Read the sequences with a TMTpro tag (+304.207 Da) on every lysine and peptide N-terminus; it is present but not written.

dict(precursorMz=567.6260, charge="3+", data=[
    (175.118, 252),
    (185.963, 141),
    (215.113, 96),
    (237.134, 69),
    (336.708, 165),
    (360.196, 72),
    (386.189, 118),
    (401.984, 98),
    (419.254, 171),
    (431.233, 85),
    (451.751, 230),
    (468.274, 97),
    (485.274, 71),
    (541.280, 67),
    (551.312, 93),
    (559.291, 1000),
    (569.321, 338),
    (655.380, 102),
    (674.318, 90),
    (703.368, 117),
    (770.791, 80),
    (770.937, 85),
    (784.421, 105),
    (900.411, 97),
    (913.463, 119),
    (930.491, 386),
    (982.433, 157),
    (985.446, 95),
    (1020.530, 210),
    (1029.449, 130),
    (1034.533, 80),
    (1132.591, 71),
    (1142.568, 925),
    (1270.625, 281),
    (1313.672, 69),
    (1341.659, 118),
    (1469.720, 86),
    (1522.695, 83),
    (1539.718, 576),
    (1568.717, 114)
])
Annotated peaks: 175.118 [y1] | 215.113 [y2-NH3] | 336.708 [b4 2+] | 360.196 [y3] | 386.189 [y7 2+] | 419.254 [b2] | 431.233 [y4] | 559.291 [y5] | 655.380 [b4-NH3] | 674.318 [y6] | 784.421 [b5-NH3] | 900.411 [y8] | 913.463 [b6-NH3] | 930.491 [b6] | 1029.449 [y9] | 1142.568 [b8] | 1270.625 [b9] | 1313.672 [a10] | 1341.659 [b10] | 1469.720 [b11]
Best candidate: GGPREEPDQAQGR (secure)
Molecular formula: C63[13C]7H114N22[15N]2O25 | Calculated monoisotopic mass: 1699.8562 Da | Error: -0.0 ppm | Bond coverage: 10 of 12 | Protein's organism: Mus musculus | Neutral mass: 1699.856 Da

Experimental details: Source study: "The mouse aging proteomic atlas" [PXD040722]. Sampled organism(s): Mus musculus. Sample details: strain: C57BL/6J; genotype: wild type; mixed in run: ages 6, 15, 24 and 30 months. Protease: trypsin. The instrument in this experiment was Orbitrap Fusion Lumos.